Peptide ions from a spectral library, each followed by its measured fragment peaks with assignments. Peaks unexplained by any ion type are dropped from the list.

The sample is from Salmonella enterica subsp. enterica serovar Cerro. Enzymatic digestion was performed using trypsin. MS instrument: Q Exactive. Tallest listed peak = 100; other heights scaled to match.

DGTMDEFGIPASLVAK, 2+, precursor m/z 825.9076
120.081,33 <imm F>
129.102,44 <y1-H2O>
147.113,17 <y1>
201.123,12 <y2-NH3>
218.151,13 <y2>
256.093,27 <b3-H2O>
256.128,15 <PAS internal>
274.103,43 <b3>
317.219,11 <y3>
369.215,22 <IPAS internal>
468.282,19 <PASLV internal>
502.161,13 <b5-H2O>
539.323,12 <PASLVA internal>
685.424,100 <y7>
855.530,38 <y9>
1002.598,24 <y10>
1246.677,15 <y12>
Est. probability: 99%

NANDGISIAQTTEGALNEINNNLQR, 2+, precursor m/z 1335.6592
303.176,17 <y2>
415.156,9 <b4>
416.259,15 <y3>
455.152,17 <b5-NH3>
472.179,7 <b5>
530.303,9 <y4>
568.238,25 <b6-NH3>
585.266,8 <b6>
644.351,18 <y5>
654.285,23 <b7-H2O>
741.357,8 <y6-NH3>
758.387,56 <y6>
839.388,7 <b9-NH3>
871.475,27 <y7>
1000.516,28 <y8>
1114.557,48 <y9>
1227.634,32 <y10>
1298.674,21 <y11>
1355.702,69 <y12>
1484.753,25 <y13>
1585.797,48 <y14>
1669.807,7 <y15-NH3>
1686.834,71 <y15>
1797.880,24 <y16-NH3>
1814.890,34 <y16>
1868.893,26 <y17-NH3>
1885.945,100 <y17>
1999.024,26 <y18>
2086.044,54 <y19>
Est. probability: 99%